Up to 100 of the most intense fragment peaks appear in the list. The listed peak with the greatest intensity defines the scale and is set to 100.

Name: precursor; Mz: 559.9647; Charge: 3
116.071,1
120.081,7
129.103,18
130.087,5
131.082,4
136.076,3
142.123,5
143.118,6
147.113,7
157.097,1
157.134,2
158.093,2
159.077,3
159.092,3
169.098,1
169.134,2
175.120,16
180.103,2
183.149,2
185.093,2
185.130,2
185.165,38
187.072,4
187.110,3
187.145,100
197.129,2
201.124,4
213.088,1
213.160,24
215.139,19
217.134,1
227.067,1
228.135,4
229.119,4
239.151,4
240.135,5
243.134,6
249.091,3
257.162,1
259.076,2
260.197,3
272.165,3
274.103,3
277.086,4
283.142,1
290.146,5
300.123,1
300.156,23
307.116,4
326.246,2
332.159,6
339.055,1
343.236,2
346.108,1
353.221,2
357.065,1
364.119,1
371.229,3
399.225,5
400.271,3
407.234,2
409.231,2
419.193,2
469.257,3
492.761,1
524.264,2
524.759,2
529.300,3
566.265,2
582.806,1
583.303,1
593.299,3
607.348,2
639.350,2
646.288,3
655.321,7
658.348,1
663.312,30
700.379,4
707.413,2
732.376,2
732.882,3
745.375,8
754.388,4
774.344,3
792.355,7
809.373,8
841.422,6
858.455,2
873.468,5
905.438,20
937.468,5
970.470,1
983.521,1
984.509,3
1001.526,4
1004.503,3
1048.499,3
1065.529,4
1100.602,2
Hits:
* TIADLVQKSEGEM(+15.99)LK	secure, 99%
Mods: oxidation on M13
Chemical formula: C71H124N18O26S
Calculated mass: 1676.8655 Da
Mass error: +4.0 ppm
Matched intensity: 46%
Bond coverage: 10 of 14
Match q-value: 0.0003
Protein match: DNA-directed RNA polymerase subunit alpha (rpoA, A0A0K2G9L2)
Protein positions: 279-293
Organism: Nitrospira moscoviensis
Precursor neutral mass: 1676.872 Da
Matched peaks: 129.10: y1-H2O, 130.09: y1-NH3, 147.11: y1, 187.15: a2, 197.13: b2-H2O, 215.14: b2, 260.20: y2, 274.10: SEG internal, 300.16: IAD internal, 343.24: y3-CH4SO, 399.23: ADLV internal, 407.23: y3, 524.26: y9-H2O++, 524.76: y9-NH3++, 529.30: y5-CH4SO, 582.81: y10++, 583.30: y10++ isotope, 593.30: y5, 607.35: y11-CH4SO++, 639.35: y11++, 700.38: y13-CH4SO++, 732.38: y13++, 732.88: y13++ isotope, 745.38: y7-CH4SO, 792.36: y7-NH3, 809.37: y7, 873.47: y8-CH4SO, 937.47: y8, 1001.53: y9-CH4SO, 1048.50: y9-NH3, 1065.53: y9, 1100.60: y10-CH4SO

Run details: Sample organism: Nitrospira moscoviensis. Sample details: strain: M-1; genome: NZ_CP011801.1; material: cells; medium: NOB mineral salts medium with nitrite; setting: membrane bioreactor, steady state; extract: membrane protein fraction (DDM solubilised). Enzyme used for proteolysis: trypsin. Spectrometer: Q Exactive.